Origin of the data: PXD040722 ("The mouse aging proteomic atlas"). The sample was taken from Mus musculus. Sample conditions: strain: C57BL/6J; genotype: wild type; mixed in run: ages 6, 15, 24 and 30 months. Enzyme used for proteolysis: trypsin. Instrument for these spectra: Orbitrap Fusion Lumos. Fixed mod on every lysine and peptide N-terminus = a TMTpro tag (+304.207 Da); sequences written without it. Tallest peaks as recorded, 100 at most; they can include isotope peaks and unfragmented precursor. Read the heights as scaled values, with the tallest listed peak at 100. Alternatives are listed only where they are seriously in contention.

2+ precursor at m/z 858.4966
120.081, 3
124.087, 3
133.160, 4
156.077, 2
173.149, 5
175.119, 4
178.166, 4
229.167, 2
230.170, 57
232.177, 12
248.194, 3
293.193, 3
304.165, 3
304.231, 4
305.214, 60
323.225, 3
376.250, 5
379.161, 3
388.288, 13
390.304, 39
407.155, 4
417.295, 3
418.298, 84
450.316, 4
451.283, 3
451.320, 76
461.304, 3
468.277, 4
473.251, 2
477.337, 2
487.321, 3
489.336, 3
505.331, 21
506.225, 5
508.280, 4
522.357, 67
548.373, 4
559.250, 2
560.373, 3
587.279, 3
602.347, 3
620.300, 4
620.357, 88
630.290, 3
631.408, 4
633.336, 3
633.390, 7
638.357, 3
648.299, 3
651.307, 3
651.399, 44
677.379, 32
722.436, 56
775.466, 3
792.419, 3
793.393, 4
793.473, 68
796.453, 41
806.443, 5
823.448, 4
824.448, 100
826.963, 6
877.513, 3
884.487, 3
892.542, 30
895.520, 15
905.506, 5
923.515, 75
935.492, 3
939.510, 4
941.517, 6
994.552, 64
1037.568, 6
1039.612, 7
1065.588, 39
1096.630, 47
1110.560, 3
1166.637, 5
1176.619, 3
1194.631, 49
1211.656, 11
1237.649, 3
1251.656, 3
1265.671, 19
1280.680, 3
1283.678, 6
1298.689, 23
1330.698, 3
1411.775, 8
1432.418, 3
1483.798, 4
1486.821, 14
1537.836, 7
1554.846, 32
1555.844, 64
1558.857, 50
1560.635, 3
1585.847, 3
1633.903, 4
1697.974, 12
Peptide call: LSDGFVAAEAK (confident)
Formula: C65[13C]14H128N14[15N]4O23
Theoretical neutral mass: 1714.9751 Da
Share of listed intensity explained: 73%
From protein: Rapamycin-insensitive companion of mTOR (Rictor, Q6QI06)
Measured neutral mass: 1714.979 Da
Ion assignments:
ion	m/z
b5	824.448
b3	620.357
b1	418.298
y1	451.320
b6	923.515
y5	793.473
y2	522.357
b7	994.552
intact tag	305.214
y4	722.436
b9	1194.631
y8	1096.630
y3	651.399
a5	796.453
b8	1065.588
a1	390.304
b4	677.379
y6	892.542
y10	1298.689
b2	505.331
b10	1265.671
a6	895.520
y9	1211.656
y7	1039.612
y3-18	633.390
a9	1166.637
b5-18	806.443
b6-18	905.506
int(SDGF)	407.155
int(GFV)	304.165
b2-18	487.321
y5-18	775.466
y10-18	1280.680
b9-18	1176.619
Imm-F	120.081
b3-18	602.347
a2	477.337